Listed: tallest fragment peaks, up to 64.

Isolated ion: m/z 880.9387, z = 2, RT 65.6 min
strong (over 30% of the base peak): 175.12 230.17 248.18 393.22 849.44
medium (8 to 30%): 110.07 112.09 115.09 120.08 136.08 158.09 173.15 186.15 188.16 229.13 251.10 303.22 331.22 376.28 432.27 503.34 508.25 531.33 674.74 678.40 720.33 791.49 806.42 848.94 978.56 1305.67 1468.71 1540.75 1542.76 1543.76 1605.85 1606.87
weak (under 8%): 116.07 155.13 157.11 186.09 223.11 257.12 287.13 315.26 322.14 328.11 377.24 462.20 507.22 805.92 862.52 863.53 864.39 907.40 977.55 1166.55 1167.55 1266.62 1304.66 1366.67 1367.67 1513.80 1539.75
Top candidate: (tmt)-TTVFLADM(ox)EDFAR (almost certain, 99%)
Modified residues: a TMT 6/10/11-plex tag on the N-terminus and oxidation on M8
Molecular formula: C75[13C]4H122N17[15N]O25S
Mass error: -1.4 ppm
Matched intensity: 50%
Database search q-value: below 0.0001
Source protein: YjgF-like protein (Synpcc7942_0972, Q31PL7)
Location: 78-90
Taxon: Synechococcus elongatus
Observed mass: 1759.863 Da
Stretches of unproven order: M8-E9, F11-A12
Peak assignments: intact tag 230.17, y1 175.12, y3 393.22, immonium F 120.08, b3 531.33, p-CH4SO++ 848.94, y6-CH4SO 720.33, b4 678.40, b2 432.27, b1 331.22, a1 303.22, y1-NH3 158.09, y4 508.25, a3 503.34, y2-NH3 229.13, b10-CH4SO isotope 1305.67, immonium R-NH3 112.09, b5 791.49, y10-CH4SO isotope 1167.55, b10-CH4SO 1304.66, y10-CH4SO 1166.55, y12-CH4SO isotope 1367.67, b7 977.55, b6 862.52, y12-CH4SO 1366.67, y1-H2O 157.11

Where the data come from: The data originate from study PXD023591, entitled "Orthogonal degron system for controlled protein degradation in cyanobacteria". Origin (species): Synechococcus elongatus PCC 7942 = FACHB-805. The study installs and optimizes an orthogonal degron system for inducible, controlled protein degradation in the cyanobacterium Synechococcus elongatus PCC 7942. Proteome-wide effects were assessed by TMT-labelled quantitative proteomics comparing uninduced cultures with cultures induced for 2 h and 4 h, three replicates each, all multiplexed in one run. Sample details: strain: PCC 7942; method: TMT labelling, nanoLC-MS/MS Q Exactive HF-X, HCD DDA; mixed conditions: uninduced, 2 h induced, 4 h induced degron system (3 replicates each). Digestion was done with trypsin.